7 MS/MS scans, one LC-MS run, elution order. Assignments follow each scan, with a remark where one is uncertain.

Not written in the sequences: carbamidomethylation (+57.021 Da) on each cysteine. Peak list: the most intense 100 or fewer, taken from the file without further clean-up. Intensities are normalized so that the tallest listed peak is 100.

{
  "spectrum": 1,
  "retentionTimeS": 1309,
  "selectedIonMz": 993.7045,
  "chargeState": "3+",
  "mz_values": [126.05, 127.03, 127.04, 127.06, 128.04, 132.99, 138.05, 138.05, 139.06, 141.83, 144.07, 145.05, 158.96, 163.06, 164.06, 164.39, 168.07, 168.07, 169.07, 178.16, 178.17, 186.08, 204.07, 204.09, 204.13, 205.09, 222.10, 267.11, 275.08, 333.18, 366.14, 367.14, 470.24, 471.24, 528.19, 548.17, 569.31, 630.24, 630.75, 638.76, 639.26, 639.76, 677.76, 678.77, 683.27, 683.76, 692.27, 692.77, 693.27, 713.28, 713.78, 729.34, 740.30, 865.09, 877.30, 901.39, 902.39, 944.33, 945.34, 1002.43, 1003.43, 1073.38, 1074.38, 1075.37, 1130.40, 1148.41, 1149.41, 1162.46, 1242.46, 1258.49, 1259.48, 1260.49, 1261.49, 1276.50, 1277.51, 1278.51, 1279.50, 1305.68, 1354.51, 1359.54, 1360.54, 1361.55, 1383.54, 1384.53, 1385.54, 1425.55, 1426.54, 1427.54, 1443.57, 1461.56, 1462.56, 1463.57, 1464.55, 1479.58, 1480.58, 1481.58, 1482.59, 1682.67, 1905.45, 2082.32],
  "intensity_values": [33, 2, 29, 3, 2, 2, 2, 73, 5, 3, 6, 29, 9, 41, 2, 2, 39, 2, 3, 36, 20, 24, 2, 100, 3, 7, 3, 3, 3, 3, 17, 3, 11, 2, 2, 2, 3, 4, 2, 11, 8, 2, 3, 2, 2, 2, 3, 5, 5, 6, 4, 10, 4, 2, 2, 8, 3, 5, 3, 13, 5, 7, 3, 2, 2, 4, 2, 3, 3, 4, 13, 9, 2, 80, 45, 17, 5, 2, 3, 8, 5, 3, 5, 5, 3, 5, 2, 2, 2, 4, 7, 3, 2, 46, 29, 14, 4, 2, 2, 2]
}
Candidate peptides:
- N(HexNAc2Hex8)CTGDCVHEGK: 90%
Elemental formula: C112H183N19O70S2 | Protein match: Protein kinase C-binding protein NELL2 (Nell2, Q61220) | Location: 638-648 | Precursor neutral mass: 2978.092 Da
Fragment assignments:
| m/z | ion |
|---|---|
| 204.13 | y2 |
| 333.18 | y3 |
| 470.24 | y4 |
| 569.31 | y5 |
| 729.34 | y6 |
| 901.39 | y8 |
| 1002.43 | y9 |
| 1162.46 | y10 |
| 275.08 | b2 |
| 548.17 | b5 |
| 944.33 | b8 |
| 1073.38 | b9 |
| 1130.40 | b10 |
| 138.05 | HexNAc fragment oxonium |
| 144.07 | HexNAc fragment oxonium |
| 168.07 | HexNAc-2H2O oxonium |
| 186.08 | HexNAc-H2O oxonium |
| 204.09 | HexNAc oxonium |
| 366.14 | HexHexNAc oxonium |
| 528.19 | Hex2HexNAc oxonium |
| 638.76 | Y0++ |
| 740.30 | Y1++ |
| 1276.50 | Y0 |
| 1479.58 | Y1 |
| 1682.67 | Y2 |
| 267.11 | int(HE) |
| 139.06 | HexNAc fragment oxonium 13C |
| 169.07 | HexNAc-2H2O oxonium 13C |
| 205.09 | HexNAc oxonium 13C |
| 367.14 | HexHexNAc oxonium 13C |
| 471.24 | y4 13C |
| 639.26 | Y0++ 13C |
| 639.76 | Y0++ 13C2 |
| 902.39 | y8 13C |
| 945.34 | b8 13C |
| 1003.43 | y9 13C |
| 1074.38 | b9 13C |
| 1277.51 | Y0 13C |
| 1278.51 | Y0 13C2 |
| 1279.50 | Y0 13C3 |
| 1480.58 | Y1 13C |
| 1481.58 | Y1 13C2 |
| 1482.59 | Y1 13C3 |

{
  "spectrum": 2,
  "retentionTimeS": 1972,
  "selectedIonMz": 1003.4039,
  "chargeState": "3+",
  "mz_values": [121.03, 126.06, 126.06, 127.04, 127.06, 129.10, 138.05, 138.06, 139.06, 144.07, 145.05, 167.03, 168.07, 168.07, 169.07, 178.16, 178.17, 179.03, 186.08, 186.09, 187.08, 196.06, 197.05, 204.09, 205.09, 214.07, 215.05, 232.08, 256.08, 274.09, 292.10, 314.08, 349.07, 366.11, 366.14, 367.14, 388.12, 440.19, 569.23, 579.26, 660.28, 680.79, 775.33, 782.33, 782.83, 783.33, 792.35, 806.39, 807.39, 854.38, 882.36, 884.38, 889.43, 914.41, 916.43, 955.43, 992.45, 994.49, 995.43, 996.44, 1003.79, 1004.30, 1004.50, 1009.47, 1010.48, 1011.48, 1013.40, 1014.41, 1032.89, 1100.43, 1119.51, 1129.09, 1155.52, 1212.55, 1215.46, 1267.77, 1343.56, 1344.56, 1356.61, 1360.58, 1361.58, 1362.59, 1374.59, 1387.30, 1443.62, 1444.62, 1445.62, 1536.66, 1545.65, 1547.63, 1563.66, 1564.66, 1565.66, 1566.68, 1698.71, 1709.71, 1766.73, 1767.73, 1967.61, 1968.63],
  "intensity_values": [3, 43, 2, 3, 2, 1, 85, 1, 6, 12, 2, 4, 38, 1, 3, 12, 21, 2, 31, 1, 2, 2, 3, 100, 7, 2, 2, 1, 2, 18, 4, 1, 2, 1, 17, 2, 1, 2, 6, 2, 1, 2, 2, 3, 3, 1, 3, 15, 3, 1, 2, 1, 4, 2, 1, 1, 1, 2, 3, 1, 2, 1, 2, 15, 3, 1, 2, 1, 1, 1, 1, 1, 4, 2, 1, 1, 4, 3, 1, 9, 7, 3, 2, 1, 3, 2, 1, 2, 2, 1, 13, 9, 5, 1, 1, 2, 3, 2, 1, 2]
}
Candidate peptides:
- STNHEPSEMSNK plus an N-glycan near 1648 Da; its composition is open: 90%
Precursor neutral mass: 3007.190 Da
Fragment assignments:
| m/z | ion |
|---|---|
| 792.35 | y7 |
| 440.19 | b4 |
| 569.23 | b5 |
| 882.36 | b8 |
| 1013.40 | b9 |
| 1100.43 | b10 |
| 129.10 | y1-H2O |
| 775.33 | y7-NH3 |
| 138.05 | HexNAc fragment oxonium |
| 144.07 | HexNAc fragment oxonium |
| 168.07 | HexNAc-2H2O oxonium |
| 186.08 | HexNAc-H2O oxonium |
| 204.09 | HexNAc oxonium |
| 366.14 | HexHexNAc oxonium |
| 680.79 | Y0++ |
| 782.33 | Y1++ |
| 1360.58 | Y0 |
| 1563.66 | Y1 |
| 1709.71 | Y1+Fuc |
| 1766.73 | Y2 |
| 139.06 | HexNAc fragment oxonium 13C |
| 169.07 | HexNAc-2H2O oxonium 13C |
| 187.08 | HexNAc-H2O oxonium 13C |
| 205.09 | HexNAc oxonium 13C |
| 367.14 | HexHexNAc oxonium 13C |
| 782.83 | Y1++ 13C |
| 783.33 | Y1++ 13C2 |
| 1014.41 | b9 13C |
| 1361.58 | Y0 13C |
| 1362.59 | Y0 13C2 |
| 1564.66 | Y1 13C |
| 1565.66 | Y1 13C2 |
| 1767.73 | Y2 13C |

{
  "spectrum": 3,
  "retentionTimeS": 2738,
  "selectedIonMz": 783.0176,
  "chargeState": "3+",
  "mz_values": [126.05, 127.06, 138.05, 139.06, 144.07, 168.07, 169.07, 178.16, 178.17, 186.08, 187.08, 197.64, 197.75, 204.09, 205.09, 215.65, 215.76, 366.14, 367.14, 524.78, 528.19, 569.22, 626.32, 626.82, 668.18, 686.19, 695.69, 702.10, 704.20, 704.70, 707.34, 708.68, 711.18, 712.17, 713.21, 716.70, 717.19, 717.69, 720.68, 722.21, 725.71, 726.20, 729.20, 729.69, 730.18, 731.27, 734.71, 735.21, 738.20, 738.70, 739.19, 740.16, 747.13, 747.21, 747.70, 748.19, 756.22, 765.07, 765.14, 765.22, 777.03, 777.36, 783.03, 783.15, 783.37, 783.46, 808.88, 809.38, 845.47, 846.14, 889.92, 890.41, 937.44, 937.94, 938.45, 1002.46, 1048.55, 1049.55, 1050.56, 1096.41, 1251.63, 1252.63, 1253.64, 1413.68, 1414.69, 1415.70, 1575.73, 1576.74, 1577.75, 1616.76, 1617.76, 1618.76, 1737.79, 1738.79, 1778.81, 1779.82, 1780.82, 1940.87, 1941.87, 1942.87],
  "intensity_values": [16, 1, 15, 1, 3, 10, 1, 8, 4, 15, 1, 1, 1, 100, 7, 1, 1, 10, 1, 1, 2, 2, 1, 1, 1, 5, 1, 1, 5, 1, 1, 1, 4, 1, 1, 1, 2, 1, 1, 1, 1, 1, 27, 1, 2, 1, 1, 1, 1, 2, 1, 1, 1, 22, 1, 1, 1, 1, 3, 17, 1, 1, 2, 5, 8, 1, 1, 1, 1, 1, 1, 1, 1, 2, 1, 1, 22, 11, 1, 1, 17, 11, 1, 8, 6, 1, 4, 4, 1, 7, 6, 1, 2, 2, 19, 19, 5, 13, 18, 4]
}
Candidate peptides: unidentified
Precursor neutral mass: 2346.031 Da

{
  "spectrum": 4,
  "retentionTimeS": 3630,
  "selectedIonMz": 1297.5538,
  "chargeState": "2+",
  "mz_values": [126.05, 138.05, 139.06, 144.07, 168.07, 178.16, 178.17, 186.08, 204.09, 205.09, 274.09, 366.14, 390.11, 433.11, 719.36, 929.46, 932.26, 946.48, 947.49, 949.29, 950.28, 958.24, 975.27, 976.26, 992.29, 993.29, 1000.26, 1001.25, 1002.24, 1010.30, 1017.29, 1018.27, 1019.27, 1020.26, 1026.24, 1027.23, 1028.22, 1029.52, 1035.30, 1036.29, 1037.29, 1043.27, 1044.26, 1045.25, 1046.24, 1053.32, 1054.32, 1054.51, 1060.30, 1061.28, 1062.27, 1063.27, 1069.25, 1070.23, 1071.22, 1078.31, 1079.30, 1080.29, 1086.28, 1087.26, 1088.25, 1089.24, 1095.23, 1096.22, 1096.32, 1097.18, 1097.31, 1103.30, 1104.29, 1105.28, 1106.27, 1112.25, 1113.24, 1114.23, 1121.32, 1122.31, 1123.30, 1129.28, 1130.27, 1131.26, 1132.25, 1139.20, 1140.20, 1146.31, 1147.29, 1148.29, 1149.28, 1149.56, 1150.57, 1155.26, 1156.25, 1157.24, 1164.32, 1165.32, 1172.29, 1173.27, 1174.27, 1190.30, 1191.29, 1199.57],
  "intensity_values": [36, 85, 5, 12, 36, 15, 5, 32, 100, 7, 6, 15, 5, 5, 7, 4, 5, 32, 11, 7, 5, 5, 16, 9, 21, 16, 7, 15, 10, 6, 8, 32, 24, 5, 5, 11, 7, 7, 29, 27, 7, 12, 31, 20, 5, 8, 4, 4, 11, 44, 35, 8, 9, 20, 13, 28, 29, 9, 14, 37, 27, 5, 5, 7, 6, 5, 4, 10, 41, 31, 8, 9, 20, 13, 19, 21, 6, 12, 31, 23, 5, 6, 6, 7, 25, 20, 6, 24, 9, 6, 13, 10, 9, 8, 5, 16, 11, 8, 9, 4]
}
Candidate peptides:
- NISQDLEK plus an N-glycan near 1648 Da; its composition is open: 90%
Precursor neutral mass: 2593.093 Da
Fragment assignments:
| m/z | ion |
|---|---|
| 719.36 | y6 |
| 138.05 | HexNAc fragment oxonium |
| 144.07 | HexNAc fragment oxonium |
| 168.07 | HexNAc-2H2O oxonium |
| 186.08 | HexNAc-H2O oxonium |
| 204.09 | HexNAc oxonium |
| 366.14 | HexHexNAc oxonium |
| 946.48 | Y0 |
| 1149.56 | Y1 |
| 139.06 | HexNAc fragment oxonium 13C |
| 205.09 | HexNAc oxonium 13C |
| 947.49 | Y0 13C |
| 1150.57 | Y1 13C |

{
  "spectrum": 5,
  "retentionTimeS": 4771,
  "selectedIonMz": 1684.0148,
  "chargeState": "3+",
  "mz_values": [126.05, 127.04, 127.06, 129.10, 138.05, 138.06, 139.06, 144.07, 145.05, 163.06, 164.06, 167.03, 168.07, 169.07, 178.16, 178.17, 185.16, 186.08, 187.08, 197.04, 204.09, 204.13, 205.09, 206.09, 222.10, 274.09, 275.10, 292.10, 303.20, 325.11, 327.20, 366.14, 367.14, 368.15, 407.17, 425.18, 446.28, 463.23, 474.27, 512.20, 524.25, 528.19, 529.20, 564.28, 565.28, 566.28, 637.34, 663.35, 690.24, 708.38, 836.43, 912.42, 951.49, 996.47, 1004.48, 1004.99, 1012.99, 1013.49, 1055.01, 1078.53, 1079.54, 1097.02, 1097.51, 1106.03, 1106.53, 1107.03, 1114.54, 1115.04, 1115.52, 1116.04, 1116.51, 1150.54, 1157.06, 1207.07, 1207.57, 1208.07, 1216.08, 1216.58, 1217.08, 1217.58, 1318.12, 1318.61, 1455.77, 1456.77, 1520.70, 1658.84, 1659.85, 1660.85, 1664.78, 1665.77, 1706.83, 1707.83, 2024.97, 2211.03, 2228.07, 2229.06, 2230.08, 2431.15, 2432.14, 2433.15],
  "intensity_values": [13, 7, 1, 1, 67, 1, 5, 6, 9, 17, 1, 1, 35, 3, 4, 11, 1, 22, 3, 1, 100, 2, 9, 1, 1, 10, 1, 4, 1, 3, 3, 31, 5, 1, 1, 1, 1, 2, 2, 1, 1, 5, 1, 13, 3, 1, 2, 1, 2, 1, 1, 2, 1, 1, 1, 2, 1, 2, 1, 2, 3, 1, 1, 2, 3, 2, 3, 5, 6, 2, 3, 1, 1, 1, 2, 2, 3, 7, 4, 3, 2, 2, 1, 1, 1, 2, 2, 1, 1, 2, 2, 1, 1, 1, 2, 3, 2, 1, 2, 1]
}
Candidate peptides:
- VINFYAGANQSMNVTCVGKR with an N-glycan of about 2820 Da, composition not settled, taking the precursor as the M+1 isotope peak: 90%
Precursor neutral mass: 5049.023 Da
Fragment assignments:
| m/z | ion |
|---|---|
| 327.20 | b3 |
| 474.27 | b4 |
| 637.34 | b5 |
| 708.38 | b6 |
| 836.43 | b8 |
| 1078.53 | b10 |
| 185.16 | a2 |
| 446.28 | a4 |
| 138.05 | HexNAc fragment oxonium |
| 144.07 | HexNAc fragment oxonium |
| 168.07 | HexNAc-2H2O oxonium |
| 186.08 | HexNAc-H2O oxonium |
| 204.09 | HexNAc oxonium |
| 274.09 | NeuAc-H2O oxonium |
| 292.10 | NeuAc oxonium |
| 366.14 | HexHexNAc oxonium |
| 528.19 | Hex2HexNAc oxonium |
| 1115.04 | Y0++ |
| 1216.58 | Y1++ |
| 1318.12 | Y2++ |
| 2432.14 | Y1 |
| 425.18 | int(NFY) |
| 139.06 | HexNAc fragment oxonium 13C |
| 169.07 | HexNAc-2H2O oxonium 13C |
| 187.08 | HexNAc-H2O oxonium 13C |
| 205.09 | HexNAc oxonium 13C |
| 206.09 | HexNAc oxonium 13C2 |
| 275.10 | NeuAc-H2O oxonium 13C |
| 367.14 | HexHexNAc oxonium 13C |
| 368.15 | HexHexNAc oxonium 13C2 |
| 529.20 | Hex2HexNAc oxonium 13C |
| 1079.54 | b10 13C |
| 1217.08 | Y1++ 13C |
| 1217.58 | Y1++ 13C2 |
| 1318.61 | Y2++ 13C |
| 2433.15 | Y1 13C |

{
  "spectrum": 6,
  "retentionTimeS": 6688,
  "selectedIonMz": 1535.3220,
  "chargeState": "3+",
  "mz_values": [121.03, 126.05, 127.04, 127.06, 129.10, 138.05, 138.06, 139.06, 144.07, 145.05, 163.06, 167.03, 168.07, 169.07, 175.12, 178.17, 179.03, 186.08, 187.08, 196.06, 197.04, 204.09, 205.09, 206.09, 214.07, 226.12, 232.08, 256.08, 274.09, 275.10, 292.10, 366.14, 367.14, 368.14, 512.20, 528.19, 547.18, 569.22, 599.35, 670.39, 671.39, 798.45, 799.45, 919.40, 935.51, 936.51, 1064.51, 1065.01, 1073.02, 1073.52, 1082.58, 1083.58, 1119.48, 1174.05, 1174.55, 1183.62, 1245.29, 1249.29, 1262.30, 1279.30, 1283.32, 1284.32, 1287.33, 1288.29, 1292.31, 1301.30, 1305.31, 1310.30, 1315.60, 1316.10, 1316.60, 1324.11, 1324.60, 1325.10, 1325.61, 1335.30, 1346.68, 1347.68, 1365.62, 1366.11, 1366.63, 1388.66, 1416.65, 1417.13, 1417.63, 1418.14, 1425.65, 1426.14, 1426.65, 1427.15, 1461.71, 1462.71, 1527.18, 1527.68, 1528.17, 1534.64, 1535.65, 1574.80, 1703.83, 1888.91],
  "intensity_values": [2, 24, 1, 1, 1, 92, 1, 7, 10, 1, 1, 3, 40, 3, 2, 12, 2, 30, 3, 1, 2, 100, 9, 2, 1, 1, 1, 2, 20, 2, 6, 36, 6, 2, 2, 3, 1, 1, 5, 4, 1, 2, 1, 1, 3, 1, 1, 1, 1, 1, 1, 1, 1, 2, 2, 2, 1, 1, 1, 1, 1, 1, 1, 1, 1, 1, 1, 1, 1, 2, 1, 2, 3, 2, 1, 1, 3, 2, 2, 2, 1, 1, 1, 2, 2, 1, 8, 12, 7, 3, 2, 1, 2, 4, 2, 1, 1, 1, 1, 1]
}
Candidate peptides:
- ANDSDQGANAEIDYTFHQAPEVVR with an N-glycan of about 1956 Da, composition not settled, taking the precursor as the M+1 isotope peak: 90%
Precursor neutral mass: 4602.944 Da
Fragment assignments:
| m/z | ion |
|---|---|
| 175.12 | y1 |
| 599.35 | y5 |
| 670.39 | y6 |
| 798.45 | y7 |
| 935.51 | y8 |
| 1082.58 | y9 |
| 1183.62 | y10 |
| 1346.68 | y11 |
| 1461.71 | y12 |
| 1574.80 | y13 |
| 1703.83 | y14 |
| 1073.02 | y19++ |
| 1174.05 | y21++ |
| 1064.51 | y19-NH3++ |
| 138.05 | HexNAc fragment oxonium |
| 144.07 | HexNAc fragment oxonium |
| 168.07 | HexNAc-2H2O oxonium |
| 186.08 | HexNAc-H2O oxonium |
| 204.09 | HexNAc oxonium |
| 366.14 | HexHexNAc oxonium |
| 512.20 | HexHexNAcFuc oxonium |
| 528.19 | Hex2HexNAc oxonium |
| 1324.11 | Y0++ |
| 1425.65 | Y1++ |
| 1527.18 | Y2++ |
| 139.06 | HexNAc fragment oxonium 13C |
| 169.07 | HexNAc-2H2O oxonium 13C |
| 187.08 | HexNAc-H2O oxonium 13C |
| 205.09 | HexNAc oxonium 13C |
| 206.09 | HexNAc oxonium 13C2 |
| 367.14 | HexHexNAc oxonium 13C |
| 368.14 | HexHexNAc oxonium 13C2 |
| 671.39 | y6 13C |
| 799.45 | y7 13C |
| 936.51 | y8 13C |
| 1065.01 | y19-NH3++ 13C |
| 1073.52 | y19++ 13C |
| 1083.58 | y9 13C |
| 1174.55 | y21++ 13C |
| 1324.60 | Y0++ 13C |
| 1325.10 | Y0++ 13C2 |
| 1325.61 | Y0++ 13C3 |
| 1347.68 | y11 13C |
| 1426.14 | Y1++ 13C |
| 1426.65 | Y1++ 13C2 |
| 1427.15 | Y1++ 13C3 |
| 1462.71 | y12 13C |
| 1527.68 | Y2++ 13C |
| 1528.17 | Y2++ 13C2 |

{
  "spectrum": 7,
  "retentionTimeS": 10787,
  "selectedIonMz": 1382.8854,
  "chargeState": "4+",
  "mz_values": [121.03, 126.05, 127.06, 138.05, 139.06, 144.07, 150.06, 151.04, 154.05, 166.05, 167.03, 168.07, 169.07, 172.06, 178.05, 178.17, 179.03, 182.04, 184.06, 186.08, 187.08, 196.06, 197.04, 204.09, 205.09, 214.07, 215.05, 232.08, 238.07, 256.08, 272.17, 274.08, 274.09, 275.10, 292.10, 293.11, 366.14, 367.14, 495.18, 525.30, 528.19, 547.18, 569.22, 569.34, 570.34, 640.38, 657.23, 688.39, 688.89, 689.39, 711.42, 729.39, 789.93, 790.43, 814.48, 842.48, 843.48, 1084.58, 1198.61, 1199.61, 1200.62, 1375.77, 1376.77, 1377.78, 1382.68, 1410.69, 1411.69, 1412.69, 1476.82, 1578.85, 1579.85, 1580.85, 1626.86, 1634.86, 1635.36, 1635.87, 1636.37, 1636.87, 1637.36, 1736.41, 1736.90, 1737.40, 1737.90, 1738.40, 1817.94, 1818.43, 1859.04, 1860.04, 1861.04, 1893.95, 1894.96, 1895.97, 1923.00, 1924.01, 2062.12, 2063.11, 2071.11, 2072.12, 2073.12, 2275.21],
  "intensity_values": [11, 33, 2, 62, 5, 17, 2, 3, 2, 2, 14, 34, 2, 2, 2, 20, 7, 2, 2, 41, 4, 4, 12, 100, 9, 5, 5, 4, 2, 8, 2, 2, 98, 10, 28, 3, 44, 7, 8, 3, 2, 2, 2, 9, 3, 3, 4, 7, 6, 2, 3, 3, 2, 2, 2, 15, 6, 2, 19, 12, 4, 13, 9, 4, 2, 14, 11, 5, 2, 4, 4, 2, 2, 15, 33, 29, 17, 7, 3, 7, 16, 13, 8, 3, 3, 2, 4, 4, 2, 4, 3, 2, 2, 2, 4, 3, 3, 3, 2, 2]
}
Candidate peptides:
- KGPEIGFLPGSDPDPTLATPPAGQTLAAPSLPR with O-linked sugar of composition HexNAc3Hex3NeuAc4 (+2259.778 Da); the site is not settled: 90%
Precursor neutral mass: 5527.512 Da
Fragment assignments:
| m/z | ion |
|---|---|
| 272.17 | y2 |
| 569.34 | y5 |
| 640.38 | y6 |
| 711.42 | y7 |
| 1375.77 | y14 |
| 688.39 | y14++ |
| 1476.82 | y15 |
| 1859.04 | y19 |
| 2071.11 | y21 |
| 525.30 | b5 |
| 729.39 | b7 |
| 842.48 | b8 |
| 1198.61 | b12 |
| 1410.69 | b14 |
| 1893.95 | b19 |
| 1084.58 | y22-H2O++ |
| 814.48 | a8 |
| 138.05 | HexNAc fragment oxonium |
| 144.07 | HexNAc fragment oxonium |
| 168.07 | HexNAc-2H2O oxonium |
| 186.08 | HexNAc-H2O oxonium |
| 204.09 | HexNAc oxonium |
| 274.09 | NeuAc-H2O oxonium |
| 292.10 | NeuAc oxonium |
| 366.14 | HexHexNAc oxonium |
| 528.19 | Hex2HexNAc oxonium |
| 657.23 | HexHexNAcNeuAc oxonium |
| 1634.86 | Y0++ |
| 1736.41 | Y1++ |
| 569.22 | int(PGSDPD) |
| 139.06 | HexNAc fragment oxonium 13C |
| 169.07 | HexNAc-2H2O oxonium 13C |
| 187.08 | HexNAc-H2O oxonium 13C |
| 205.09 | HexNAc oxonium 13C |
| 275.10 | NeuAc-H2O oxonium 13C |
| 293.11 | NeuAc oxonium 13C |
| 367.14 | HexHexNAc oxonium 13C |
| 570.34 | y5 13C |
| 688.89 | y14++ 13C |
| 689.39 | y14++ 13C2 |
| 843.48 | b8 13C |
| 1199.61 | b12 13C |
| 1200.62 | b12 13C2 |
| 1376.77 | y14 13C |
| 1377.78 | y14 13C2 |
| 1411.69 | b14 13C |
| 1412.69 | b14 13C2 |
| 1635.36 | Y0++ 13C |
| 1635.87 | Y0++ 13C2 |
| 1636.37 | Y0++ 13C3 |
| 1736.90 | Y1++ 13C |
| 1737.40 | Y1++ 13C2 |
| 1737.90 | Y1++ 13C3 |
| 1860.04 | y19 13C |
| 1861.04 | y19 13C2 |
| 1894.96 | b19 13C |
| 1895.97 | b19 13C2 |
| 2072.12 | y21 13C |
| 2073.12 | y21 13C2 |

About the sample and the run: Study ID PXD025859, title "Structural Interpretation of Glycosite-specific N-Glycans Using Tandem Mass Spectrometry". Sample conditions: organism: Mus musculus; material: brain; treatment: untreated; extract: C18 desalting, MAX then HILIC glycopeptide enrichment. enzyme=trypsin. Mass spectrometer: Orbitrap Fusion Lumos. Fragmentation method: HCD.